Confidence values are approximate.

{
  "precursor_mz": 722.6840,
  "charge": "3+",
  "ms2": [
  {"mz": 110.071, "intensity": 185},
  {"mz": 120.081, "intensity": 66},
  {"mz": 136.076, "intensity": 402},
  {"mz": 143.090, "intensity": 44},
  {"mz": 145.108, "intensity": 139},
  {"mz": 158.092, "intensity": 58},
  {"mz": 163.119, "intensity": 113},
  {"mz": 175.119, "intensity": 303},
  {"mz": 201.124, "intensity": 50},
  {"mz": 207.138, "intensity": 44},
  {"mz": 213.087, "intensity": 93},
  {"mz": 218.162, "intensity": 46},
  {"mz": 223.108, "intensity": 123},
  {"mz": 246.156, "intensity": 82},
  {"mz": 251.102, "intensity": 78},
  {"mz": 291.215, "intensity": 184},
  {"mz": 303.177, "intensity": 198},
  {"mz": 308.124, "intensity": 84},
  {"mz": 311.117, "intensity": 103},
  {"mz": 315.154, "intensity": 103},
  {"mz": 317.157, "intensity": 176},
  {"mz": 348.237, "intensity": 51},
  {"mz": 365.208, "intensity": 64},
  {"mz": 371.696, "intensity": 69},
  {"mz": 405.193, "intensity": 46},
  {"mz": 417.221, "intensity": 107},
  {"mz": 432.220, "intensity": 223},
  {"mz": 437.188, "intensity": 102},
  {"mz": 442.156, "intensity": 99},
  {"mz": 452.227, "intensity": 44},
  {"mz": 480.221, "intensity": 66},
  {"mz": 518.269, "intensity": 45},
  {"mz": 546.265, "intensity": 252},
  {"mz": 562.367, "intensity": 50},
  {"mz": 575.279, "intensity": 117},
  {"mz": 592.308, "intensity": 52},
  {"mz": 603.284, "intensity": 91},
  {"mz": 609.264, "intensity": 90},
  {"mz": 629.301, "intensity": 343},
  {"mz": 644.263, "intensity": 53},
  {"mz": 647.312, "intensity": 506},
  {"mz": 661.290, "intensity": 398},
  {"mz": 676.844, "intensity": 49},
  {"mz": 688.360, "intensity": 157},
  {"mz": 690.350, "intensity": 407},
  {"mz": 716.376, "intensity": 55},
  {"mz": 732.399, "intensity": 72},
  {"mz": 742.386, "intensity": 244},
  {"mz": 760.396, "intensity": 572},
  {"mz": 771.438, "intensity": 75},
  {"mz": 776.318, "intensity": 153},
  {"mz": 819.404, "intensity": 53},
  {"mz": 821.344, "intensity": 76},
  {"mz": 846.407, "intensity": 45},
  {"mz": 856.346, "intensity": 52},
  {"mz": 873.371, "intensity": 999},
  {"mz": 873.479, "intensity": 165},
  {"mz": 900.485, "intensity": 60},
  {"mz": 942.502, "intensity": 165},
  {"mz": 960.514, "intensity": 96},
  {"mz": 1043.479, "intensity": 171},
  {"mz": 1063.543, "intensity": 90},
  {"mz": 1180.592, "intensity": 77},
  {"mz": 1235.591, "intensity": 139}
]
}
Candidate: (+144.10)-ASNETLISYGIPDNDEQR
Reliability: 99%
Not ruled out: n/a
Formula: C88[13C]3H144N25[15N]O35
Monoisotopic mass: 2165.0358 Da
Precursor error: -2.6 ppm
From protein: Spermatogenesis-associated protein 33 (Spata33, Q8C624)
Assigned peaks:
y1: 175.119
y3: 432.220
y5: 661.290
y6: 776.318
y7: 873.371
y7^2+: 437.188
y9: 1043.479
b2: 303.177
b3: 417.221
b4: 546.265
b5: 647.312
b6: 760.396
b7: 873.479
b8: 960.514
b10: 1180.592
y1-NH3: 158.092
y5-NH3: 644.263
y7-NH3: 856.346
b5-H2O: 629.301
b6-H2O: 742.386
b8-H2O: 942.502
a4: 518.269
a6: 732.399
int IS: 201.124
int PD: 213.087
int SY-CO: 223.108
int SY: 251.102
int SYG: 308.124
int PDND: 442.156
immonium Y: 136.076
whole tag: 145.108

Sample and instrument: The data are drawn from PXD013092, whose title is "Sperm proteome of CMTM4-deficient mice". Sample source (organism): Mus musculus. Conditions of this sample: material: sperm; itraq mix: Cmtm4 knockout and wild type. The peptides come from proteins digested with trypsin. For these measurements the instrument was Q Exactive.